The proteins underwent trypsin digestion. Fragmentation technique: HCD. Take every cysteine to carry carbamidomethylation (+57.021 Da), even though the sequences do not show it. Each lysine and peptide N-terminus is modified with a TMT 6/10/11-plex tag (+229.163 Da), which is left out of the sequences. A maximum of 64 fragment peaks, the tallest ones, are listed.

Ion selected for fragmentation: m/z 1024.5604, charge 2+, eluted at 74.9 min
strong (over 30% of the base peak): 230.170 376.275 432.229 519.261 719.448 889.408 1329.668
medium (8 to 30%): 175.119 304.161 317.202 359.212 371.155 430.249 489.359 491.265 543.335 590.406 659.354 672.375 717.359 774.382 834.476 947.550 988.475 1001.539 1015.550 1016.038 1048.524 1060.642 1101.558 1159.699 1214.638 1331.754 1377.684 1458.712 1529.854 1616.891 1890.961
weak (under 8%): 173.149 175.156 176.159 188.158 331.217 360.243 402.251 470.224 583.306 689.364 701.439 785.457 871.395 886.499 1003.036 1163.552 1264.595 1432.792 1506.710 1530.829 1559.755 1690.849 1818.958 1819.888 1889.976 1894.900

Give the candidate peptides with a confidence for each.
#1 SDSPTGDVLLDETLK - 99%

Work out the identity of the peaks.
432.23: b2, 230.17: intact tag, 889.41: b7, 376.28: y1, 719.45: y4, 519.26: b3, 1329.67: b11, 988.48: b8, 1101.56: b9, 590.41: y3, 834.48: y5, 489.36: y2, 947.55: y6, 1159.70: y8, 1529.85: y12, 317.20: b1, 1015.55: p-H2O²⁺, 1060.64: y7, 1616.89: y13, 491.27: a3, 1016.04: p-NH3²⁺, 1458.71: b12, 1214.64: b10, 371.16: internal PTGD, 717.36: b5, 1331.75: y10, 774.38: b6, 701.44: y4-H2O, 583.31: internal PTGDVL, 1559.76: b13, 871.40: b7-H2O, 689.36: a5, 1432.79: y11, 470.22: internal PTGDV
Likely also present: EALELTDTGLLSGSEER (2+), giving 175.12: y1, 304.16: y2, 430.25: b2, 543.34: b3, 672.38: b4, 785.46: b5, 1048.52: y10, 1163.55: y11, 1264.60: y12, 1377.68: y13, 1690.85: y16